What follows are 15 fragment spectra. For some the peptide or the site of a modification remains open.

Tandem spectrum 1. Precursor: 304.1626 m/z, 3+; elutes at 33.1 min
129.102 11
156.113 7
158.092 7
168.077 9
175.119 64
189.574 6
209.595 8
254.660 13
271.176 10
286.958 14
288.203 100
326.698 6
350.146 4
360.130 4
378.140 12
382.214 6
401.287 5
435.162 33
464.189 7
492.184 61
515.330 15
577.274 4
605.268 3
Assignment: EEHGGLIR
Match confidence: 99%
Runners-up: none found
Peak assignments: y1-NH3 158.092 | y1 175.119 | b3-H2O²⁺ 189.574 | y2-NH3 271.176 | y2 288.203 | y6²⁺ 326.698 | b3-H2O 378.140 | y7-H2O²⁺ 382.214 | y3 401.287 | b4-H2O 435.162 | b5-H2O 492.184 | y5 515.330 | b6-H2O 605.268

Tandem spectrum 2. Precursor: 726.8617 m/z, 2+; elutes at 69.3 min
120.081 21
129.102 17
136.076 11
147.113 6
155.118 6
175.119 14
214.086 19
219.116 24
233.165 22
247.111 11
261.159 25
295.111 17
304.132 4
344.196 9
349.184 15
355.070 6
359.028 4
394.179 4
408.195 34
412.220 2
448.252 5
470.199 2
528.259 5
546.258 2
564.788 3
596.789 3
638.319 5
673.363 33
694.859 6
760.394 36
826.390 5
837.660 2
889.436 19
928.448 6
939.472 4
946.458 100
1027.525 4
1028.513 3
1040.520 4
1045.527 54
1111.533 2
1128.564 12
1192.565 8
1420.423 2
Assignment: IFM(+15.99)VGESPQVSSR
Match confidence: 99%
Runners-up: none found
Peak assignments: Imm-F 120.081 | y1 175.119 | int. M(+15.99)V-CO 219.116 | a2 233.165 | int. M(+15.99)V 247.111 | b2 261.159 | int. FM(+15.99) 295.111 | int. M(+15.99)VG 304.132 | b3-CH4SO 344.196 | y3 349.184 | int. FM(+15.99)V 394.179 | b3 408.195 | int. SPQV 412.220 | y4 448.252 | y11-CH4SO²⁺ 564.788 | y11²⁺ 596.789 | y6 673.363 | precursor-CH4SO²⁺ 694.859 | y7 760.394 | y8 889.436 | y9-H2O 928.448 | y9 946.458 | y10-H2O 1027.525 | y10 1045.527 | y11-CH4SO 1128.564 | y11 1192.565

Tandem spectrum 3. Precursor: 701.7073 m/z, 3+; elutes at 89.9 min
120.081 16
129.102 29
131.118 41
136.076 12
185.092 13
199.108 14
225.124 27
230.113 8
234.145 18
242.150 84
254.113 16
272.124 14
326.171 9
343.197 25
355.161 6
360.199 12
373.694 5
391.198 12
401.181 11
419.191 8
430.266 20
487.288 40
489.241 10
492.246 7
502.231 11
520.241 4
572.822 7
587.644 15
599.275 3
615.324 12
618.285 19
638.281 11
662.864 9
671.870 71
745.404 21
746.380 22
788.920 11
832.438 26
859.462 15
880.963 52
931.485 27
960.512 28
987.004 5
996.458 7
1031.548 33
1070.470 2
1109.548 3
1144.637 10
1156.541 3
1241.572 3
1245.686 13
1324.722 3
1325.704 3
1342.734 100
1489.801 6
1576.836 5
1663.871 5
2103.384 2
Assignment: LQTPSSFPTLATLKEEGQR
Match confidence: 99%
Runners-up: none found
Peak assignments: Imm-F 120.081 | int. PS 185.092 | int. TP 199.108 | b2-NH3 225.124 | int. QT 230.113 | b2 242.150 | int. PSS-H2O 254.113 | int. PSS 272.124 | b3-NH3 326.171 | b3 343.197 | y3 360.199 | y6²⁺ 373.694 | int. PSSF 419.191 | y4 489.241 | y10²⁺ 572.822 | y16³⁺ 587.644 | y5 618.285 | y12-H2O²⁺ 662.864 | y12²⁺ 671.870 | y13²⁺ 745.404 | y6 746.380 | y14²⁺ 788.920 | y15²⁺ 832.438 | y7 859.462 | y16²⁺ 880.963 | y17²⁺ 931.485 | y8 960.512 | y18-NH3²⁺ 987.004 | y9 1031.548 | y10 1144.637 | y11 1245.686 | y12-H2O 1324.722 | y12-NH3 1325.704 | y12 1342.734 | y13 1489.801 | y14 1576.836 | y15 1663.871

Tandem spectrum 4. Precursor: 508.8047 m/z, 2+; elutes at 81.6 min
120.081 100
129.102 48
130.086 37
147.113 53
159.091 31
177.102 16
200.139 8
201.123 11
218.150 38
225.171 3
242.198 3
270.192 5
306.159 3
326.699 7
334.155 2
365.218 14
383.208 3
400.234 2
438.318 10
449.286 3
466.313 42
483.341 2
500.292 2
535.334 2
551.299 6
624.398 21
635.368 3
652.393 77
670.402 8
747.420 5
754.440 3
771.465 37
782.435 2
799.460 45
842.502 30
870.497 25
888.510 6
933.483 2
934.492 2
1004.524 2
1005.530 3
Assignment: RLPVWFAK
Match confidence: 99%
Runners-up: none found
Peak assignments: Imm-F 120.081 | y1-H2O 129.102 | y1-NH3 130.086 | y1 147.113 | Imm-W 159.091 | y2-H2O 200.139 | y2-NH3 201.123 | y2 218.150 | a2 242.198 | b2 270.192 | int. WF-CO 306.159 | b5²⁺ 326.699 | int. WF 334.155 | y3 365.218 | int. PVW 383.208 | b6²⁺ 400.234 | a4 438.318 | b4-NH3 449.286 | b4 466.313 | precursor-NH3²⁺ 500.292 | y4 551.299 | a5 624.398 | b5-NH3 635.368 | b5 652.393 | y6 747.420 | a6 771.465 | b6-NH3 782.435 | b6 799.460 | a7 842.502 | b7 870.497

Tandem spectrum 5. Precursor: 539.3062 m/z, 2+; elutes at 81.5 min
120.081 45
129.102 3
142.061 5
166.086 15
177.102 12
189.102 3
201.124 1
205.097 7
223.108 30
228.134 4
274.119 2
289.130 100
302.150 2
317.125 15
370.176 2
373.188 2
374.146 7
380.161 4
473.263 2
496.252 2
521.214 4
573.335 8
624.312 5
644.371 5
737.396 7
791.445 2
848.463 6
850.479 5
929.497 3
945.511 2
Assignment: GAVLLQSFSR
Match confidence: 90%
Runners-up: none found
Peak assignments: Imm-F 120.081 | b3 228.134 | y4 496.252 | y5 624.312 | y6 737.396 | y7 850.479

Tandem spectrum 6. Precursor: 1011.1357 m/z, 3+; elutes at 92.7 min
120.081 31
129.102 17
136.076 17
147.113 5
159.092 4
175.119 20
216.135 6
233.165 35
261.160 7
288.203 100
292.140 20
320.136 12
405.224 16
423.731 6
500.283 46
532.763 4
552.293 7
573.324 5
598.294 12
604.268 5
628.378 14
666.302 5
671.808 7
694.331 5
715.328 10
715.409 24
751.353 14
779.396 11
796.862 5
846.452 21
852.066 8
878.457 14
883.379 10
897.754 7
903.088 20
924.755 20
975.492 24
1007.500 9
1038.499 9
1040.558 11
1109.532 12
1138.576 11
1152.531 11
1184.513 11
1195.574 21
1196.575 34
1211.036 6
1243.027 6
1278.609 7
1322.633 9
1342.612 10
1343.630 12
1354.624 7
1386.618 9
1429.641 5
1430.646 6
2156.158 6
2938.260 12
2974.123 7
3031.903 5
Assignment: FLPGHLGM(+15.99)GLVEGYDSM(+15.99)GYEMSKPDLR
Match confidence: 99%
Runners-up: none found
Peak assignments: Imm-F 120.081 | Imm-Y 136.076 | y1 175.119 | int. SK 216.135 | a2 233.165 | b2 261.160 | y2 288.203 | int. PGH 292.140 | int. LPGH 405.224 | y7²⁺ 423.731 | y4 500.283 | b5 552.293 | y10²⁺ 598.294 | y5 628.378 | y11²⁺ 671.808 | y12²⁺ 715.328 | y6 715.409 | y7 846.452 | y8 975.492 | y10 1195.574 | y11-CH4SO 1278.609 | y11 1342.612 | y12 1429.641 | y12+i 1430.646

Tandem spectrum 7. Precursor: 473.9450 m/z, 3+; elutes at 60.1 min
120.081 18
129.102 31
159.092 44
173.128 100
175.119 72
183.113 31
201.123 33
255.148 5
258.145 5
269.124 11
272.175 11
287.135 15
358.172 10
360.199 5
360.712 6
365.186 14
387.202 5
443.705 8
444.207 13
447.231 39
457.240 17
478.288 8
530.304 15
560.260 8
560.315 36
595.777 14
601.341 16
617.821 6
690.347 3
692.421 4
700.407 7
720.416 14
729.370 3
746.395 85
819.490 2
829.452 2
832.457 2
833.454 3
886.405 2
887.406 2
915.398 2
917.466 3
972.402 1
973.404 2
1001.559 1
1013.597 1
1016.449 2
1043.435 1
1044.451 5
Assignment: RHAILEVAGGQLR
Match confidence: 99%
Runners-up: none found
Peak assignments: y1 175.119 | b6²⁺ 360.712 | b4 478.288 | y5 530.304 | y6 601.341 | a6 692.421 | y7 700.407 | b6 720.416 | b7 819.490 | y8 829.452

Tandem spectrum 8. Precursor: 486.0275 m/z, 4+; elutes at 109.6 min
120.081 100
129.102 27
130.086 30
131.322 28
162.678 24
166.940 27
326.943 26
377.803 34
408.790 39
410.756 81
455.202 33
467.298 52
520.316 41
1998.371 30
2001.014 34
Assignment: KSLLHQLLPEDFLM(+15.99)LK
Match confidence: 60%
Runners-up: none found
Peak assignments: Imm-F 120.081 | y1-H2O 129.102 | y1-NH3 130.086 | b7²⁺ 410.756 | b8²⁺ 467.298 | y4 520.316

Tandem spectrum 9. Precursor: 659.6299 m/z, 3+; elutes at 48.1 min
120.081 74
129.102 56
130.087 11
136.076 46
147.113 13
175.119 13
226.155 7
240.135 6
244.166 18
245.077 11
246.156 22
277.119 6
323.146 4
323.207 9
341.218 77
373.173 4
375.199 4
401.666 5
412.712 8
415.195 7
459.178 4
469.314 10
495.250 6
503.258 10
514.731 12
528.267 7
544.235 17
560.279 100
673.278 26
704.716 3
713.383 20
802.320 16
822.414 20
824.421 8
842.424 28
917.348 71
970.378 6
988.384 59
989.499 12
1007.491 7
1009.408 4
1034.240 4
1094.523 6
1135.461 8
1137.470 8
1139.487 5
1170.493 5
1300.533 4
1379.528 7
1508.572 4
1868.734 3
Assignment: REEEEEDAFEDEKPPK
Match confidence: 99%
Runners-up: none found
Peak assignments: Imm-F 120.081 | y1-H2O 129.102 | y1-NH3 130.087 | y1 147.113 | y2-H2O 226.155 | y2 244.166 | int. ED 245.077 | int. FE 277.119 | y3-H2O 323.207 | y3 341.218 | int. DEK 373.173 | b6²⁺ 401.666 | y7-H2O²⁺ 412.712 | b3 415.195 | b7²⁺ 459.178 | y4 469.314 | y8²⁺ 495.250 | b4 544.235 | b5 673.278 | y6 713.383 | b6 802.320 | y7-H2O 824.421 | y7 842.424 | b7 917.348 | b8-H2O 970.378 | b8 988.384 | y8 989.499 | b9 1135.461 | b11 1379.528 | b12 1508.572

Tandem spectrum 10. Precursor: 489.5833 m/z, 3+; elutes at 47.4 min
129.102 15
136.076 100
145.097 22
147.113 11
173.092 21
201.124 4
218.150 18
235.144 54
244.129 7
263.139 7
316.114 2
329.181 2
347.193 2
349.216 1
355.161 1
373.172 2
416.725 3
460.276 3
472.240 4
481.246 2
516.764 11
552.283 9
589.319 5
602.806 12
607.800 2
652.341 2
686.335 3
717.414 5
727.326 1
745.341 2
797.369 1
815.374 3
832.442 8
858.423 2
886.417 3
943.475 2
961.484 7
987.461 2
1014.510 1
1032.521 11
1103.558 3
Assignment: YVTAAEDKELEAK
Match confidence: 99%
Runners-up: none found
Peak assignments: y1-H2O 129.102 | Imm-Y 136.076 | int. TA-CO 145.097 | y1 147.113 | int. TA 173.092 | y2-NH3 201.124 | y2 218.150 | a2 235.144 | int. DK 244.129 | b2 263.139 | int. AED 316.114 | y3-H2O 329.181 | y3 347.193 | int. EDK-H2O 355.161 | int. EDK 373.172 | y7²⁺ 416.725 | y4 460.276 | y8-H2O²⁺ 472.240 | y8²⁺ 481.246 | y9²⁺ 516.764 | y10²⁺ 552.283 | y5 589.319 | y11²⁺ 602.806 | y12²⁺ 652.341 | y6 717.414 | y7 832.442 | y8-H2O 943.475 | y8 961.484 | y9-H2O 1014.510 | y9 1032.521 | y10 1103.558

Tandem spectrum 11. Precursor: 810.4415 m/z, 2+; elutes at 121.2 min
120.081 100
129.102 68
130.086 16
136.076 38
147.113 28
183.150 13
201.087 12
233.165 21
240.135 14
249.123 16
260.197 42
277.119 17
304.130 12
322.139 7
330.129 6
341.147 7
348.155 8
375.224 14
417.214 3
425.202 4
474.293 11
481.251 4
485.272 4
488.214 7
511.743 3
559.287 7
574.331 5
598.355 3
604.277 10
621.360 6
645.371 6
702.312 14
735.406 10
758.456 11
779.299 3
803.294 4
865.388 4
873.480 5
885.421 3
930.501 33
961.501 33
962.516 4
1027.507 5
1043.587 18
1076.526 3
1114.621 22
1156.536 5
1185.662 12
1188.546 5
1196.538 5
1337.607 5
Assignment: GYTLAALGDLAQTLGR
Match confidence: 99%
Runners-up: none found
Peak assignments: Imm-Y 136.076 | b3-H2O 304.130 | b3 322.139 | b4-H2O 417.214 | b6-H2O 559.287 | y5 574.331 | y6 645.371 | y7 758.456 | y8 873.480 | y9 930.501 | y10 1043.587 | y11 1114.621 | y12 1185.662

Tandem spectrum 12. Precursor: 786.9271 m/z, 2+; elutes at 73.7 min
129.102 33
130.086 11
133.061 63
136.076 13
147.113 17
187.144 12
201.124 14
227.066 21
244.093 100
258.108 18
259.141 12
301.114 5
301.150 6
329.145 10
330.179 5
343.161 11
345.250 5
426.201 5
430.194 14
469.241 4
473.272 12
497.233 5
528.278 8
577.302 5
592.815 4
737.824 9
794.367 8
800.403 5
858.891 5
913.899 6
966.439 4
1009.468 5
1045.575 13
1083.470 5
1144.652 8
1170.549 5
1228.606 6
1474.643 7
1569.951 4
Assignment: DGQKVEESELLVVK
Match confidence: 85%
Runners-up: none found
Peak assignments: y1-H2O 129.102 | y1-NH3 130.086 | y1 147.113 | b3 301.114 | y3 345.250 | b5 528.278 | y9 1045.575 | y10 1144.652 | b11 1228.606

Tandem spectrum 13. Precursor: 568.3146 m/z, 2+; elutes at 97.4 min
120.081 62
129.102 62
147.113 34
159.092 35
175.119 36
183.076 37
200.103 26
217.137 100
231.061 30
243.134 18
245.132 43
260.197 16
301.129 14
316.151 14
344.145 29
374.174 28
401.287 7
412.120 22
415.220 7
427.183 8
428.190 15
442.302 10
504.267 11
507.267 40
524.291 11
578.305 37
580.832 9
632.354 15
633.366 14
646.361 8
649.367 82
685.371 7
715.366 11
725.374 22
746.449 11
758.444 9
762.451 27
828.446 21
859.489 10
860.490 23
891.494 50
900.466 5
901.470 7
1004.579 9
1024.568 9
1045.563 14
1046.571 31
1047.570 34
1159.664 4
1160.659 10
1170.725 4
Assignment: MLELPTIYR
Match confidence: 99%
Runners-up: none found
Peak assignments: y1 175.119 | a2 217.137 | b2 245.132 | b3 374.174 | y5 649.367 | y6 762.451 | y7 891.494 | y8 1004.579

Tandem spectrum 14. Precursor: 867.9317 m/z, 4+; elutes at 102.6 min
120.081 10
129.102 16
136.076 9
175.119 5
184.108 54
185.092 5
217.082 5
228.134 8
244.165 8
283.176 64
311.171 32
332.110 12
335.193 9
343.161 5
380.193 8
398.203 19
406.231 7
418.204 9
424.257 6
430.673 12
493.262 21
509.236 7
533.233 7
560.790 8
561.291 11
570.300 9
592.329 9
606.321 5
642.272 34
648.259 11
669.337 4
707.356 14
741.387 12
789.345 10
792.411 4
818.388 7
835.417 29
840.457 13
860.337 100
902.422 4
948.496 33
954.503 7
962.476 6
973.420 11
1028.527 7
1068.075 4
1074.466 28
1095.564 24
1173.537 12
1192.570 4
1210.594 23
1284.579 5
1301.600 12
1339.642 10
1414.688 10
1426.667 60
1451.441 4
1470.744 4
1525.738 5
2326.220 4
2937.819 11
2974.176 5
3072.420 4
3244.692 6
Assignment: KINSSPNVNTTASGVEDLNIIQVTIPDDDNER
Match confidence: 90%
Runners-up: none found
Peak assignments: y1 175.119 | int. PNV 311.171 | int. DLN 343.161 | int. SPNV 398.203 | y3 418.204 | y7²⁺ 430.673 | y4 533.233 | y5 648.259 | b7 741.387 | b8 840.457 | y7 860.337 | b9 954.503 | b19-H2O²⁺ 962.476 | y8 973.420 | y9 1074.466 | y10 1173.537 | b12-NH3 1210.594 | y11-NH3 1284.579 | y11 1301.600 | y12 1414.688 | b15 1470.744

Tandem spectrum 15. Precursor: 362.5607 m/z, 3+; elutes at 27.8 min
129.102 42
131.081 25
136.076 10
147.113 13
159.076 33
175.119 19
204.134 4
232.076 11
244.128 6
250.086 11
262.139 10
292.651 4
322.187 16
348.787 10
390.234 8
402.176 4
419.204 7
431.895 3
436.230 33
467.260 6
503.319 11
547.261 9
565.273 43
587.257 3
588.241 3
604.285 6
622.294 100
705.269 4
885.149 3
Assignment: KQNLVIKDK
Match confidence: 90%
Runners-up: none found
Peak assignments: y1-H2O 129.102 | y1 147.113 | y2-H2O 244.128 | y2 262.139 | y3 390.234 | b4-NH3 467.260 | y4 503.319

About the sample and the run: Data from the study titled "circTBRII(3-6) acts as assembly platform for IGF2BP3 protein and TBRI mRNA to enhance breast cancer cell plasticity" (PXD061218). The biological material was derived from Homo sapiens. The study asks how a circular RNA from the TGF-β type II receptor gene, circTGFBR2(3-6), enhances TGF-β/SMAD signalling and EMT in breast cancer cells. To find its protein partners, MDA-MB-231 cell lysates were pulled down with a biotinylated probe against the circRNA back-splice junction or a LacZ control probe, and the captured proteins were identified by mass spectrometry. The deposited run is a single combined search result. Experimental condition: strain: MDA-MB-231; material: cell lysate; extract: RNA pull-down with biotinylated antisense probe, on-bead tryptic digest. Protein digestion was performed with trypsin. Peptides were fragmented with HCD and the spectra were recorded on Orbitrap Exploris 480.